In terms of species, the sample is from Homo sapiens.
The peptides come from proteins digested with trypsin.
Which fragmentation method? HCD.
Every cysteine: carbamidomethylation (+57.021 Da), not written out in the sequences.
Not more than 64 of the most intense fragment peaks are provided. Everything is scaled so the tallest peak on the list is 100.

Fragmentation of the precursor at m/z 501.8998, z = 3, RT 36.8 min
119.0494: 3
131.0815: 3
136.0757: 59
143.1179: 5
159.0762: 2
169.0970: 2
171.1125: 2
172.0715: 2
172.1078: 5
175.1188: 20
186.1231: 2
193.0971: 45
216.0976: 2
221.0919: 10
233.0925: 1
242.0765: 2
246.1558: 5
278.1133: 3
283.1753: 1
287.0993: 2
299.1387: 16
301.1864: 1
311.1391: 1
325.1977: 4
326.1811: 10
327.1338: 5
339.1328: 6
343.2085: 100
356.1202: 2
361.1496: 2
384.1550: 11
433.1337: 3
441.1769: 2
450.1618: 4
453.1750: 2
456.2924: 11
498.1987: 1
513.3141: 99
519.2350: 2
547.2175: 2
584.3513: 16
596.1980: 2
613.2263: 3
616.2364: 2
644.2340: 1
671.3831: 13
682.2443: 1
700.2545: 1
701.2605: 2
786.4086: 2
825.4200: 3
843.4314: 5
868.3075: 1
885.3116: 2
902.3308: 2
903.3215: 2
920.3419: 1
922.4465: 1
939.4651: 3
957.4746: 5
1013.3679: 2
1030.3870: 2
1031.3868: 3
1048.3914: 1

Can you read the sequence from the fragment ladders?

Precursor (3+) at m/z 501.8998: neutral mass 1502.678 Da.

Reading from the C-terminal end, the y series starts at water plus a proton (19.018):
y1 175.1188: +156.1010 = R
y2 246.1558: +71.0370 = A
y3 343.2085: +97.0527 = P
y4 456.2924: +113.0839 = L/I
y5 513.3141: +57.0217 = G
y6 584.3513: +71.0372 = A
y7 671.3831: +87.0318 = S
y8 786.4086: +115.0255 = D
y9 843.4314: +57.0228 = G
y10 957.4746: +114.0432 = N
Subtracting the last y ion from MH+: 546.21 = a stretch of undetermined residues

b series (read from the N-terminus; start 1.007, a proton):
b2 221.0919: +220.0846 = a mass that would fit G + Y
b3 384.1550: +163.0631 = Y
b4 547.2175: +163.0625 = Y
b ion 920.3419: +373.1244 = a stretch of undetermined residues
b ion 1048.3914: +128.0495 = a mass that would fit Q, or A + G

From these steps alone: [gap 220.0846]YYNGDSAGLPAR. Any L could be I.

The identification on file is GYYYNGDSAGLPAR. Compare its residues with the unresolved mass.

220.0846 = GY (calculated 220.085)
Calculated mass 1502.679 Da; observed 1502.678 Da.

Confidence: very high
Explained peaks: {"SA-CO internal": 131.0815, "imm Y": 136.0757, "GL-CO internal": 143.1179, "SA internal": 159.0762, "PA internal": 169.0970, "GL internal": 171.1125, "NG internal": 172.0715, "y3++": 172.1078, "y1+": 175.1188, "a2+": 193.0971, "SAG internal": 216.0976, "b2+": 221.0919, "y2+": 246.1558, "YN internal": 278.1133, "NGD internal": 287.0993, "YY-CO internal": 299.1387, "y3-H2O+": 325.1977, "y3-NH3+": 326.1811, "YY internal": 327.1338, "y3+": 343.2085, "b3+": 384.1550, "YYN internal": 441.1769, "YNGD internal": 450.1618, "y4+": 456.2924, "YYNG internal": 498.1987, "y5+": 513.3141, "b4+": 547.2175, "y6+": 584.3513, "b5-NH3+": 644.2340, "y7+": 671.3831, "b6-NH3+": 701.2605, "y8+": 786.4086, "y9-H2O+": 825.4200, "y9+": 843.4314, "b8-H2O+": 902.3308, "b8-NH3+": 903.3215, "b8+": 920.3419, "y10-H2O+": 939.4651, "y10+": 957.4746, "b10-H2O+": 1030.3870, "b10-H2O+ isotope": 1031.3868, "b10+": 1048.3914}